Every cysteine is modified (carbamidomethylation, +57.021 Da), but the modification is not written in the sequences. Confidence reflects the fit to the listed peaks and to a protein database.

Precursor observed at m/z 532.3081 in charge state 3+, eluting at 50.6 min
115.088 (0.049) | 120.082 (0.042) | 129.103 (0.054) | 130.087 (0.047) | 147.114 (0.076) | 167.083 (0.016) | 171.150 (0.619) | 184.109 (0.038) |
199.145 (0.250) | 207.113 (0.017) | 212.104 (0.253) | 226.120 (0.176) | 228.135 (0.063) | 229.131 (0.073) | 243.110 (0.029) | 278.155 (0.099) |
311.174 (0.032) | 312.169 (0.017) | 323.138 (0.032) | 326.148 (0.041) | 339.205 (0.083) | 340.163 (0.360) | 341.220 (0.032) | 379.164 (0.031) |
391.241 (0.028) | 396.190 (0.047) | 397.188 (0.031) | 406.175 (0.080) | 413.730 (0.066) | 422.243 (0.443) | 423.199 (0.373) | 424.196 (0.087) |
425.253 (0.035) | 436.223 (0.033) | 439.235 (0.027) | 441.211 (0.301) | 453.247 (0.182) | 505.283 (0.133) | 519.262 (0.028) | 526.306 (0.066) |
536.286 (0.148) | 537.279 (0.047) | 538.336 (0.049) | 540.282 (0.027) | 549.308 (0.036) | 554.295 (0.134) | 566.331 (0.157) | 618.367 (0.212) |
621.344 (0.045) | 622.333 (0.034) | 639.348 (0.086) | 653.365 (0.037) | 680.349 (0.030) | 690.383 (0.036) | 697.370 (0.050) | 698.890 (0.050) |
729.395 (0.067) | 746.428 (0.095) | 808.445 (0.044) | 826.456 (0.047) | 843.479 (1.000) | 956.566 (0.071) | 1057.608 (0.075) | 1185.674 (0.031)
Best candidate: VVPNQTLPQLNIMK (99%)
Modified residues: none
Chemical formula: C71H123N19O20S
Theoretical neutral mass: 1593.8912 Da
Precursor mass error: +7.0 ppm
Backbone bonds with an ion: 11 of 13
Order not fixed by the main ion series: P3-N4
Annotated peaks: 147.11 y1; 278.16 y2; 391.24 y3; 505.28 y4; 618.37 y5; 746.43 y6; 843.48 y7; 422.24 y7 2+; 956.57 y8; 1057.61 y9; 1185.67 y10; 698.89 y12 2+; 199.15 b2; 639.35 b6; 129.10 y1-H2O; 130.09 y1-NH3; 729.40 y6-NH3; 826.46 y7-NH3; 413.73 y7-NH3 2+; 621.34 b6-H2O; 171.15 a2; 526.31 precursor-H2O 3+; 184.11 internal PN-CO; 212.10 internal PN; 226.12 internal PQ; 228.14 internal LN; 243.11 internal NQ; 311.17 internal VPN; 339.21 internal LPQ; 340.16 internal PNQ; 341.22 internal LNI; 439.24 internal VPNQ; 441.21 internal PNQT; 453.25 internal PQLN; 554.30 internal PNQTL; 566.33 internal PQLNI; 697.37 internal PQLNIM

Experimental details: Sampled organism(s): Homo sapiens. Which fragmentation method? HCD.